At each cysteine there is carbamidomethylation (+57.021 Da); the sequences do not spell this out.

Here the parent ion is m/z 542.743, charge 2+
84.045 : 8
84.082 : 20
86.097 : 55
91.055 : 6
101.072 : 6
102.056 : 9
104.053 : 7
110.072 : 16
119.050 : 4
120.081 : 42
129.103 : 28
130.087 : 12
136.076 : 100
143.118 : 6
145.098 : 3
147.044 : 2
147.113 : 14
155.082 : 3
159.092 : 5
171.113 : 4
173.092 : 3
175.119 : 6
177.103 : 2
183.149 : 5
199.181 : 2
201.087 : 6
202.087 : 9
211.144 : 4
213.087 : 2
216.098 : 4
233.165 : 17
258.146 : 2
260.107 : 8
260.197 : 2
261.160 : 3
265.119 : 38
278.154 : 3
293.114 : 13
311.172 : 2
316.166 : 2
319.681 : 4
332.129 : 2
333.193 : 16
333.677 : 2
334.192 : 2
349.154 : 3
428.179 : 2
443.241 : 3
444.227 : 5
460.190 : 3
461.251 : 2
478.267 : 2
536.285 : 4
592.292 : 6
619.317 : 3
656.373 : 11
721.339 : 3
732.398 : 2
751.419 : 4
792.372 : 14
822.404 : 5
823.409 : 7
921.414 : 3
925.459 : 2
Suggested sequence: YEAEMQWK
Match confidence: almost certain
Modifications: none | Elemental formula: C49H69N11O15S | Calculated monoisotopic mass: 1083.4695 Da | Matched intensity: 57% | Bonds covered: 7 of 7 | Protein match: NADH dehydrogenase [ubiquinone] 1 beta subcomplex subunit 10 (NDUFB10, O96000) | Protein positions: 80-87 | Taxon: Homo sapiens | Observed mass: 1083.471 Da | Stretches of unproven order: none
Identified fragments: 84.045 [imm(E-H2O)], 84.082 [imm(K-NH3)], 101.072 [imm(Q)], 102.056 [imm(E)], 104.053 [imm(M)], 129.103 [y1-H2O], 130.087 [y1-NH3], 136.076 [imm(Y)], 147.113 [y1], 159.092 [imm(W)], 173.092 [int EA-CO], 201.087 [int EA], 260.107 [int MQ], 265.119 [a2], 293.114 [b2], 316.166 [y2-NH3], 332.129 [int AEM], 333.193 [y2], 443.241 [y3-H2O], 444.227 [y3-NH3], 460.190 [int AEMQ], 461.251 [y3], 592.292 [y4], 721.339 [y5], 792.372 [y6], 921.414 [y7]

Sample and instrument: The analysed material came from Homo sapiens. Sample details: material: colon mucosa biopsy (sigmoid); clinical group: ulcerative colitis (non-inflamed tissue); method: nanoLC C18, Q Exactive Plus, positive DDA, label-free. Fragmentation = HCD.